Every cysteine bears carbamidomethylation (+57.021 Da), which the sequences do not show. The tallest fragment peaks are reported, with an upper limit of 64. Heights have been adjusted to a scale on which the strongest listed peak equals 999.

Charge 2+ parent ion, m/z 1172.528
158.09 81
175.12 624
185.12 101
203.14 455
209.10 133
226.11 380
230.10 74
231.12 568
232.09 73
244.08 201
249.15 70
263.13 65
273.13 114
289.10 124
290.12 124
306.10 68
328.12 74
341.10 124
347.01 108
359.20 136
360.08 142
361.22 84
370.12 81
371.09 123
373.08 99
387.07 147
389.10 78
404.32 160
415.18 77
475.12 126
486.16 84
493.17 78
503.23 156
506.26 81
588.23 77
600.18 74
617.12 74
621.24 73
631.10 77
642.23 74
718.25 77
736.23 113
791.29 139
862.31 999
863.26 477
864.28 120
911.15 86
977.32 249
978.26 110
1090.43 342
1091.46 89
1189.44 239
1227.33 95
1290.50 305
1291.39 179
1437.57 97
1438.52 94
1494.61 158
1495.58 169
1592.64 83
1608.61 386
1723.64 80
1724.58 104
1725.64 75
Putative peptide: TEFDKDNGFTVLDACQVNDR
Probability: 99%
Next best: none found
Mods: only the fixed ones | Bonds covered: 17 of 19 | From protein: Agmatinase (speB, P60652) | Position in protein: 188-207 | Species: Escherichia coli
Ions assigned: [(158.09, "y1-NH3+"), (175.12, "y1+"), (203.14, "a2+"), (231.12, "b2+"), (273.13, "y2-NH3+"), (290.12, "y2+"), (360.08, "b3-H2O+"), (387.07, "y3-NH3+"), (404.32, "y3+"), (475.12, "b4-H2O+"), (486.16, "y4-NH3+"), (493.17, "b4+"), (503.23, "y4+"), (621.24, "b5+"), (631.10, "y5+"), (718.25, "b6-H2O+"), (736.23, "b6+"), (791.29, "y6+"), (862.31, "y7+"), (863.26, "y7+ isotope"), (977.32, "y8+"), (978.26, "y8+ isotope"), (1090.43, "y9+"), (1091.46, "y9+ isotope"), (1189.44, "y10+"), (1290.50, "y11+"), (1291.39, "y11+ isotope"), (1437.57, "y12+"), (1438.52, "y12+ isotope"), (1494.61, "y13+"), (1495.58, "y13+ isotope"), (1608.61, "y14+"), (1723.64, "y15+"), (1724.58, "y15+ isotope")]

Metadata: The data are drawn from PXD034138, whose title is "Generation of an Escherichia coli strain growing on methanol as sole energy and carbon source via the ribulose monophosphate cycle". Origin (species): Escherichia coli. The sample: material: cells. Cleavage enzyme: trypsin. Instrument used: Orbitrap Fusion Lumos. Fragment m/z values are accurate only to about 0.5.